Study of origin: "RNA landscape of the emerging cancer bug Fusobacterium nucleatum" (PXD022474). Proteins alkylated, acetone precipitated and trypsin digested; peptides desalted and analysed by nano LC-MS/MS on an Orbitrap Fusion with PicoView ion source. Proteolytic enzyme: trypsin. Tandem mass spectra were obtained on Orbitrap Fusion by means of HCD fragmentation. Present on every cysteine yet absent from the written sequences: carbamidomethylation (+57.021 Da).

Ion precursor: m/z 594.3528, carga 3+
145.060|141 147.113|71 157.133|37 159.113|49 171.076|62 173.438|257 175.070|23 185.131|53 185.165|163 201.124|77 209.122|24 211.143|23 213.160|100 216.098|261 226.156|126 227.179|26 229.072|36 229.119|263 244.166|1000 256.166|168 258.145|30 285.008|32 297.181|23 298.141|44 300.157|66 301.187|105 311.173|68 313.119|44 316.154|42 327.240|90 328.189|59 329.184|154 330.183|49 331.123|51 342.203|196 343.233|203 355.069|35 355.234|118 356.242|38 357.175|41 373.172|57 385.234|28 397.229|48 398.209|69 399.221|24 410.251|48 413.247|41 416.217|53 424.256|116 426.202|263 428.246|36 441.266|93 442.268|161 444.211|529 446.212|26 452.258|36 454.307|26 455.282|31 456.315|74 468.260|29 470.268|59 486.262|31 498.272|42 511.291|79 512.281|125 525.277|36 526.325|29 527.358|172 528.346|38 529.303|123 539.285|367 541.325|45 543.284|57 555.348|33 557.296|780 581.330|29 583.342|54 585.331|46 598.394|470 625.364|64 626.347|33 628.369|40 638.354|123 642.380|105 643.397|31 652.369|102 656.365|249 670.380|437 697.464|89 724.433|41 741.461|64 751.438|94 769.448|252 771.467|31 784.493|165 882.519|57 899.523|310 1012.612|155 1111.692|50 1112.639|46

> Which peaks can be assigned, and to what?
y1 at 147.113 | y2 at 244.166 | y3 at 343.233 | y4 at 456.315 | y5 at 527.358 | y6 at 598.394 | y7 at 697.464 | y8 at 784.493 | y9 at 899.523 | y10 at 1012.612 | b2 at 145.060 | b3 at 216.098 | b4 at 329.184 | b5 at 444.211 | b6 at 557.296 | b7 at 670.380 | b8 at 769.448 | y2-H2O at 226.156 | y9-H2O++ at 441.266 | b4-H2O at 311.173 | b5-H2O at 426.202 | b6-H2O at 539.285 | b7-H2O at 652.369 | b8-H2O at 751.438 | a4 at 301.187 | a5 at 416.217 | a6 at 529.303 | a7 at 642.380 | int(AI-CO) at 157.133 | int(AI) at 185.131 | int(IV-CO) at 185.165 | int(ID-CO) at 201.124 | int(IV) at 213.160 | int(ID) at 229.119 | int(AAL) at 256.166 | int(SVA) at 258.145 | int(IDS-H2O) at 298.141 | int(AID) at 300.157 | int(IDS) at 316.154 | int(VID) at 328.189 | int(IDL) at 342.203 | int(VAAL) at 355.234 | int(DSVA) at 373.172

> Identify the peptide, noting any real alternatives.
SGAIDLIVIDSVAALVPK
Assignment confidence: firm, 99%